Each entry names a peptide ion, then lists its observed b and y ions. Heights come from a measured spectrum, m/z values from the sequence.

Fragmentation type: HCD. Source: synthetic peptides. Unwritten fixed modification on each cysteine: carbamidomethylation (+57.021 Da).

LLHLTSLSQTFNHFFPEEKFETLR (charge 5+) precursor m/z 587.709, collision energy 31
  175.1190 / 20.3% = y1
  227.1754 / 12.2% = b2
  288.2030 / 5.3% = y2
  333.1845 / 5.4% = y5^2
  364.2343 / 46.7% = b3
  383.5364 / 6.5% = y9^3
  389.2507 / 17.8% = y3
  389.7447 / 6.6% = b7^2
  397.2320 / 19.5% = y6^2
  433.2607 / 6.0% = b8^2
  461.7533 / 23.1% = y7^2
  477.3184 / 25.0% = b4
  518.2933 / 31.5% = y4
  527.2683 / 12.4% = y12^3
  565.2826 / 16.6% = y13^3
  574.8010 / 100.0% = y9^2
  578.3661 / 13.6% = b5
  614.3054 / 22.1% = y14^3
  647.9880 / 78.0% = y15^3
  665.3617 / 98.3% = y5
  690.6742 / 13.0% = y16^3
  719.6848 / 62.9% = y17^3
  721.8694 / 18.0% = y11^2
  778.4822 / 8.8% = b7
  790.3988 / 21.8% = y12^2
  793.4567 / 17.4% = y6
  920.9545 / 11.1% = y14^2
  922.4993 / 22.7% = y7
  971.4783 / 21.7% = y15^2
  1051.5419 / 8.3% = y8
  1148.5946 / 20.2% = y9

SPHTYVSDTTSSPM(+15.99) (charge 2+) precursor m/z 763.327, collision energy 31
  166.0532 / 8.6% = y1
  185.0921 / 1.4% = b2
  263.1060 / 100.0% = y2
  322.1510 / 2.0% = b3
  350.1380 / 10.3% = y3
  423.1987 / 1.9% = b4
  437.1701 / 1.6% = y4
  444.1983 / 0.6% = b8^2
  494.7222 / 0.6% = b9^2
  538.2177 / 0.7% = y5
  586.2620 / 3.2% = b5
  685.3304 / 5.4% = b6
  772.3624 / 1.4% = b7
  841.3244 / 0.3% = y8
  887.3893 / 4.1% = b8
  988.4371 / 2.3% = b9
  1089.4847 / 2.7% = b10
  1176.5167 / 1.8% = b11
  1263.5488 / 7.3% = b12

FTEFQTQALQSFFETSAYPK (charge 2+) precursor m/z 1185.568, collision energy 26
  147.1128 / 4.3% = y1
  244.1656 / 100.0% = y2
  249.1234 / 11.9% = b2
  378.1660 / 36.4% = b3
  407.2289 / 35.8% = y3
  478.2660 / 11.3% = y4
  525.2344 / 18.9% = b4
  565.2980 / 23.0% = y5
  653.2930 / 28.6% = b5
  666.3457 / 21.4% = y6
  754.3406 / 16.0% = b6
  795.3883 / 20.1% = y7
  882.3992 / 17.3% = b7
  923.4545 / 2.1% = y16^2
  942.4567 / 27.1% = y8
  953.4363 / 24.7% = b8
  1066.5204 / 17.6% = b9
  1089.5251 / 21.3% = y9
  1176.5571 / 56.1% = y10
  1194.5790 / 10.4% = b10
  1281.6110 / 3.6% = b11
  1304.6157 / 40.8% = y11
  1417.6998 / 24.7% = y12
  1488.7369 / 20.3% = y13
  1616.7955 / 5.5% = y14
  1717.8431 / 6.3% = y15